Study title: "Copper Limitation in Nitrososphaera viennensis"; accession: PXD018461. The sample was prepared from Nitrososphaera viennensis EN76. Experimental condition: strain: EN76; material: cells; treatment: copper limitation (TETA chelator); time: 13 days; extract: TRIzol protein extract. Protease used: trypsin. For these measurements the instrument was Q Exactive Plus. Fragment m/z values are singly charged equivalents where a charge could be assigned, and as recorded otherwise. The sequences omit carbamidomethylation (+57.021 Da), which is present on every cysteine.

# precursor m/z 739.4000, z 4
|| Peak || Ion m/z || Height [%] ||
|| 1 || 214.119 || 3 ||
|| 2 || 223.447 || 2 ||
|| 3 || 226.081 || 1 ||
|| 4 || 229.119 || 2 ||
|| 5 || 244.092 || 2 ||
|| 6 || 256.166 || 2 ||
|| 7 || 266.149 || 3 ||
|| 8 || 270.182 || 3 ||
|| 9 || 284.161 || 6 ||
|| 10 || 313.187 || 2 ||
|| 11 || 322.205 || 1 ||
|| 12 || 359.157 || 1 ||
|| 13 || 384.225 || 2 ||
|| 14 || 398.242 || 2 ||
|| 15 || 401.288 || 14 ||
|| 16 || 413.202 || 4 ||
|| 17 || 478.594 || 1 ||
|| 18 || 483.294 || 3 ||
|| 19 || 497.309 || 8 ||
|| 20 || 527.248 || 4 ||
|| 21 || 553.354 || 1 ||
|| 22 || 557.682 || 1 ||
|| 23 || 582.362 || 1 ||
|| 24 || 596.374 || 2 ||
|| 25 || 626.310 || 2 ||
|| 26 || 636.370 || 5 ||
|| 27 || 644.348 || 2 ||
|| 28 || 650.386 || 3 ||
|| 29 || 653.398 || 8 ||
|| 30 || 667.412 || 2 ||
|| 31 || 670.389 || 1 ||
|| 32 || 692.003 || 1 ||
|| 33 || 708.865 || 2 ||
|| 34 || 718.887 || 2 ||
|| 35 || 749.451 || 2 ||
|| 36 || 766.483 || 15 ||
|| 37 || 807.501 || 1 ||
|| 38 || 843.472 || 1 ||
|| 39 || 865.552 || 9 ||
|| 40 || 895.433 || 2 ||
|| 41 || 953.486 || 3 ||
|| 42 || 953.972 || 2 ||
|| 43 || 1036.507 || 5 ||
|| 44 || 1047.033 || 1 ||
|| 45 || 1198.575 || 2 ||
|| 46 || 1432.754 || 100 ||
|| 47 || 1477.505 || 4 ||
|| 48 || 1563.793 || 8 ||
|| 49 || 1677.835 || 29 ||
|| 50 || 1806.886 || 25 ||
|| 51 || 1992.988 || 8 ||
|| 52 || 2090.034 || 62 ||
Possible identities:
* LAVNVVGIVPSVENMPSSTAYRPGDIIR [0.99]
Error: +0.5 ppm
Protein match: Probable cytosol aminopeptidase (pepA, A0A060HHF3)
Location: 303-330
Neutral mass: 2953.571 Da
Order not shown by the fragments: L1-N4, P16-R22, P23-D25, I26-R28
Annotated peaks:
* 1432.754 = y13
* 2090.034 = y19
* 1677.835 = y15
* 1806.886 = y16
* 766.483 = b8
* 401.288 = y3
* 865.552 = b9
* 1992.988 = y18
* 1563.793 = y14
* 497.309 = b5
* 653.398 = b7
* 284.161 = int VPS
* 1036.507 = y19-18^2
* 636.370 = b7-17
* 527.248 = int PSVEN
* 413.202 = int PSVE
* 270.182 = int VGI
* 953.486 = y17^2
* 266.149 = int VPS-18
* 214.119 = int VN
* 749.451 = b8-17
* 313.187 = int VNV
* 229.119 = int VE
* 256.166 = int VVG
* 398.242 = b4
* 596.374 = b6
* 384.225 = int AVNV
* 895.433 = y16-17^2
* 244.092 = int EN
* 226.081 = int EN-18
* 670.389 = y6